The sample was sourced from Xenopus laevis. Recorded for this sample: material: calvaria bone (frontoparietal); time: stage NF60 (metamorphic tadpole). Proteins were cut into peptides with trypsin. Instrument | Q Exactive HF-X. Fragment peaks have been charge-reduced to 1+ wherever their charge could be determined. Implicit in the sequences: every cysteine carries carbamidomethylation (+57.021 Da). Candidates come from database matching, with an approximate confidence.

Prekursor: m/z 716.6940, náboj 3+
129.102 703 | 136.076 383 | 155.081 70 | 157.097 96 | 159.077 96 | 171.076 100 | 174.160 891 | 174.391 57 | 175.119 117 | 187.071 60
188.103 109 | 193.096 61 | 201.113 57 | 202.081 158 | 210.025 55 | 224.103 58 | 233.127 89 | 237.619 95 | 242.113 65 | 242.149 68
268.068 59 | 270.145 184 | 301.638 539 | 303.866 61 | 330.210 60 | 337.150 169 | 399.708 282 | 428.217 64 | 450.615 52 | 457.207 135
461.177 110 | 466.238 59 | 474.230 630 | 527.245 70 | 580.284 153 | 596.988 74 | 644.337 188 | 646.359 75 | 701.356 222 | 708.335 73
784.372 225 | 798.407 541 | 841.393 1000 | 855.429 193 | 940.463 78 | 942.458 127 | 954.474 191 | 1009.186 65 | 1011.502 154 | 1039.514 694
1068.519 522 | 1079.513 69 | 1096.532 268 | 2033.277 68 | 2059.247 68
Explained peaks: 159.08: a2 | 175.12: y1 | 187.07: b2 | 224.10: GPS-H2O internal | 237.62: y4 2+ | 242.11: GPS internal | 242.15: AGL internal | 270.15: P[Oxidation]GV internal | 399.71: y8 2+ | 428.22: y9 2+ | 457.21: y4-NH3 | 474.23: y4 | 527.25: b6 | 644.34: y6 | 701.36: y7 | 798.41: y8 | 855.43: y9 | 942.46: y10 | 1039.51: y11 | 1079.51: y12-NH3 | 1096.53: y12
Assignment: GEP[Oxidation]GVAGLNGALGPSGPGGIP[Oxidation]GER - speculative, 35%
Precursor neutral mass: 2147.060 Da